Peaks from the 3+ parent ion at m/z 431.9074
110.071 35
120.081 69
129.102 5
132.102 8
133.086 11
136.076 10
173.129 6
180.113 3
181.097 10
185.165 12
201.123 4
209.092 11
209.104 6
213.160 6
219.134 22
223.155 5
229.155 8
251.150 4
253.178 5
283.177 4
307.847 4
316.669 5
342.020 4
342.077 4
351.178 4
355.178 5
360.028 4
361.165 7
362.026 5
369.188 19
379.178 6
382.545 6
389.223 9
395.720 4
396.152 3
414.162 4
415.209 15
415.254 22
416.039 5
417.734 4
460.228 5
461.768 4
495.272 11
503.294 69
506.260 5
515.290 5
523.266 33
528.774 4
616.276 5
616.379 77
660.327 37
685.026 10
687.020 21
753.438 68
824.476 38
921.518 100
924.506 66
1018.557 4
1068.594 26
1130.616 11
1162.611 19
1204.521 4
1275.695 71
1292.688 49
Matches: {"QPFPAHIGRSAL": "very high"}
Mass error: +1.1 ppm
Matched intensity: 55%
Species: Homo sapiens
Stretches of unproven order: G8-A11
Peak assignments: imm H 110.071, imm F 120.081, y(1) 132.102, b(2)-NH3 209.092, internal AH 209.104, internal HI-CO 223.155, internal HI 251.150, y(9)³⁺ 307.847, b(3)-H2O 355.178, y(11)³⁺ 389.223, y(5) 503.294, b(5)-H2O 523.266, y(6) 616.379, b(6)-H2O 660.327, y(7) 753.438, y(8) 824.476, y(9) 921.518, y(10) 1068.594, b(11) 1162.611

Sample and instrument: The sample under study is from Homo sapiens. The sample: material: primary tumor tissue (colon); clinical group: colorectal adenocarcinoma; extract: HLA class I peptides (W6/32 immunoprecipitation). There was no protease digestion in this experiment. Acquired on Orbitrap Ascend.